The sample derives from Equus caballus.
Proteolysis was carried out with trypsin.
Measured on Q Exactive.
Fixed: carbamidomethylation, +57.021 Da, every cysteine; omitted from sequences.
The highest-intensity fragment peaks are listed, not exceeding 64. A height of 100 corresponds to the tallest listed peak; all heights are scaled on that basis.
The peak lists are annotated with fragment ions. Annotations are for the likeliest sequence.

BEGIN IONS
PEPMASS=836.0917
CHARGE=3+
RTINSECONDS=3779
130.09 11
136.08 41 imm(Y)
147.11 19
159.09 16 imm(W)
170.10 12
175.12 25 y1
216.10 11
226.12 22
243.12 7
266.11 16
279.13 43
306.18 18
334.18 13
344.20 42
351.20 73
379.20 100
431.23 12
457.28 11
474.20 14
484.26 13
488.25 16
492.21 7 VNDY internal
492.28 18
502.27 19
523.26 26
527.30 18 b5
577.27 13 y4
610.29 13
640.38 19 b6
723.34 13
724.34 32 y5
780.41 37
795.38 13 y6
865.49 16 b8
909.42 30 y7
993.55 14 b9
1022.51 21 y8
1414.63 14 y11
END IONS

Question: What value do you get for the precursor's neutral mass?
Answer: With 1.00728 as the proton mass, (m/z − 1.00728) × 3 = 2505.253 Da.

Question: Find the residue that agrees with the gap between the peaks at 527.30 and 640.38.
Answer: The separation is 113.08, consistent with leucine or isoleucine (L/I) at residue mass 113.08.

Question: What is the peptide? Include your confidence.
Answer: AALDRLPQQVNDYLNAFSWER
Estimated probability: 0.99

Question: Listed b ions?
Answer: b5, b6, b8 and b9.

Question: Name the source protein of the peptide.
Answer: Apolipoprotein B (APOB, A0A3Q2HRX3), residues 2107 to 2127.

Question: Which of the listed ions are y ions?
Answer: y1, y4, y5, y6, y7, y8 and y11.

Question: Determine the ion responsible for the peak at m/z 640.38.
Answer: The ion at m/z 640.38 is b6, corresponding to the first 6 residues (AALDRL), charge 1+.